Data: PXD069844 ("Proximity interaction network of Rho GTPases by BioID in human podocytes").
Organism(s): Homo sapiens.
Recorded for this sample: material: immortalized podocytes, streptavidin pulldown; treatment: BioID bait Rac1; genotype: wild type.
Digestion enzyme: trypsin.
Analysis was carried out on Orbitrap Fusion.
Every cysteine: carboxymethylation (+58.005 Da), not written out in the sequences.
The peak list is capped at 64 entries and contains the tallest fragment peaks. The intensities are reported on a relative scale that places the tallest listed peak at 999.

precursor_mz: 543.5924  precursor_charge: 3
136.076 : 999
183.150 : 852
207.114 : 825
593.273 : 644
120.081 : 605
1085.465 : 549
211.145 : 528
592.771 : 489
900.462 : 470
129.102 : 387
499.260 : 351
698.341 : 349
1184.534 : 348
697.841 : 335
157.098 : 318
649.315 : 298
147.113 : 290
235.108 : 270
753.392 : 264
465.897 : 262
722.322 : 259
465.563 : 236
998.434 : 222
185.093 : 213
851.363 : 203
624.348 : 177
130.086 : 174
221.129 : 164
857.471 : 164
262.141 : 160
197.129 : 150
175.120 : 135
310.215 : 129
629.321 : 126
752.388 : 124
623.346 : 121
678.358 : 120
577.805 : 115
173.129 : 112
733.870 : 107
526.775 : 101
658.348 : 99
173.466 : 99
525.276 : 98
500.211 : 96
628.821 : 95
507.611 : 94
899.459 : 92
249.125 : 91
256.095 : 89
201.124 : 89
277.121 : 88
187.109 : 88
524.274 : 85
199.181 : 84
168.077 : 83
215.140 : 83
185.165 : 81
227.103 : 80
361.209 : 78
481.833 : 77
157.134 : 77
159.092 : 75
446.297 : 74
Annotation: [(136.076, "immonium Y"), (183.150, "internal PI-CO"), (207.114, "a(2)"), (593.273, "y(4)"), (120.081, "immonium F"), (1085.465, "y(8)"), (211.145, "internal PI"), (592.771, "y(9)^2"), (129.102, "y(1)-H2O"), (698.341, "y(11)^2 13C"), (1184.534, "y(9)"), (697.841, "y(11)^2"), (649.315, "y(10)^2"), (147.113, "y(1)"), (235.108, "b(2)"), (465.897, "y(11)^3 13C"), (722.322, "y(5)"), (465.563, "y(11)^3"), (998.434, "y(7)"), (851.363, "y(6)"), (130.086, "y(1)-NH3"), (310.215, "internal PIV"), (249.125, "internal FE-CO"), (277.121, "internal FE"), (187.109, "internal VS")]
Putative peptide: YAPIVSFEECERK (prob. 99%)
Elemental formula: C72H109N17O24S | Monoisotopic mass: 1627.7552 Da | Intensity explained: 65% | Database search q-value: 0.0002 | Residues the ladder does not order: Y1-A2, C10-R12
Likely also present: SPFEVYVDK (2+), giving b(2) 185.093, y(2) 262.141, y(3) 361.209, y(4) 524.274, y(5) 623.346, y(6) 752.388, y(7) 899.459